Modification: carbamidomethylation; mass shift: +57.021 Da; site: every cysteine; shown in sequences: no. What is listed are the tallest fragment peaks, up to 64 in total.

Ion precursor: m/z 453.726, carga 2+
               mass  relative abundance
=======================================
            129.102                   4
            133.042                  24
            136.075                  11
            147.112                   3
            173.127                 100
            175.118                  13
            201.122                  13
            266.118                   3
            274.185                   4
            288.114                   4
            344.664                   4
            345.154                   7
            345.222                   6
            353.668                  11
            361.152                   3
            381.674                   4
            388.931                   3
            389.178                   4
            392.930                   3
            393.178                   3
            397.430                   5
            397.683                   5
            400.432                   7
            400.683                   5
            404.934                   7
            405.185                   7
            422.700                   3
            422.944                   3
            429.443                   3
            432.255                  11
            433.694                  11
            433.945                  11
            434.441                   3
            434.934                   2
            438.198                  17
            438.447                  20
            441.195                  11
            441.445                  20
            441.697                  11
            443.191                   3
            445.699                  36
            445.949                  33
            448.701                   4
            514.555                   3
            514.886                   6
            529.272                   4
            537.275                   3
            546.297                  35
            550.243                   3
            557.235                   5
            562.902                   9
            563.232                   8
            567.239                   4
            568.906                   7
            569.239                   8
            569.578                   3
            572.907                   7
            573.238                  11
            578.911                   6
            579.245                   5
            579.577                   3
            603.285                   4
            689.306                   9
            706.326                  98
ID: SLCNSAVR
Confidence: 99%
Also possible: nothing close
Molecular formula: C35H63N13O13S | Backbone bonds with an ion: 6 of 7 | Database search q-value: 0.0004 | Protein match: Pseudocleavage protein nop-1 (nop-1, Q09314) | Order not fixed by the main ion series: S1-L2
Marked peaks: 175.12 [y(1)], 274.19 [y(2)], 345.22 [y(3)], 432.26 [y(4)], 546.30 [y(5)], 706.33 [y(6)], 353.67 [y(6)^2+], 201.12 [b(2)], 361.15 [b(3)], 529.27 [y(5)-17], 344.66 [y(6)-18^2+], 345.15 [y(6)-17^2+], 173.13 [a(2)], 133.04 [imm(C(cam))]

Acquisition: Sample source (organism): Caenorhabditis elegans. Conditions of this sample: material: embryos; treatment: heat stress (26 °C); extract: GFP-Trap immunoprecipitation. The proteins were cleaved with trypsin. Recorded with HCD fragmentation (instrument: Orbitrap Exploris 480).